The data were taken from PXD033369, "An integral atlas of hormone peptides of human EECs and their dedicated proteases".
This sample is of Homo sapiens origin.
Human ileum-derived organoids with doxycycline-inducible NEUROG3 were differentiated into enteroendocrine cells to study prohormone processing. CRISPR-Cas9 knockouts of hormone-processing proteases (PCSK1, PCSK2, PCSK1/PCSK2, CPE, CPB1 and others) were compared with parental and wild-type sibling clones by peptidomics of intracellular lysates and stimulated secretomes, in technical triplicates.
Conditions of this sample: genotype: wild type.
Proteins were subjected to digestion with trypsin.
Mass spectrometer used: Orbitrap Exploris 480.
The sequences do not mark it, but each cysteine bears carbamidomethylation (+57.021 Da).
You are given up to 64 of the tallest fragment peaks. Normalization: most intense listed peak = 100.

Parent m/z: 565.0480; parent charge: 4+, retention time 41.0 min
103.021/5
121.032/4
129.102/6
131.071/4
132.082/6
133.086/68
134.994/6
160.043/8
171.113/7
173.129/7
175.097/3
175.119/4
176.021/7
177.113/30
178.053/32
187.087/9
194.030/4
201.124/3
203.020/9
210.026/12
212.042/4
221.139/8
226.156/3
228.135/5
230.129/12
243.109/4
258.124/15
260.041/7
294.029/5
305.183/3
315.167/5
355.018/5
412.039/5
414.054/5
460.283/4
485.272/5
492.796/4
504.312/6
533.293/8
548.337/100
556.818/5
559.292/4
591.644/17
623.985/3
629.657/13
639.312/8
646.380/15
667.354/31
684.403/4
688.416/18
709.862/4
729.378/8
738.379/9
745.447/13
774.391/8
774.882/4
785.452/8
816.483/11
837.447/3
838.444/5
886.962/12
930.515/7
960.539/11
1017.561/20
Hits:
- AWINPKEGCKVHVVFSTER (near certain)
Mods: only the fixed ones; Molecular formula: C101H157N29O28S; Theoretical neutral mass: 2256.1474 Da; Cleavages seen: 11 of 18; Protein match: Retinoic acid receptor responder protein 1 (RARRES1, P49788); Location: 91-109; Protein's organism: Homo sapiens; Observed mass: 2256.163 Da
Interpreted peaks: 175.119: y1+, 639.312: y5+, 738.379: y6+, 837.447: y7+, 709.862: y12++, 774.391: y13++, 559.292: y14+++, 886.962: y15++, 591.644: y15+++, 629.657: y16+++, 667.354: y17+++, 729.378: y18+++, 258.124: b2+, 230.129: a2+, 315.167: internal KEG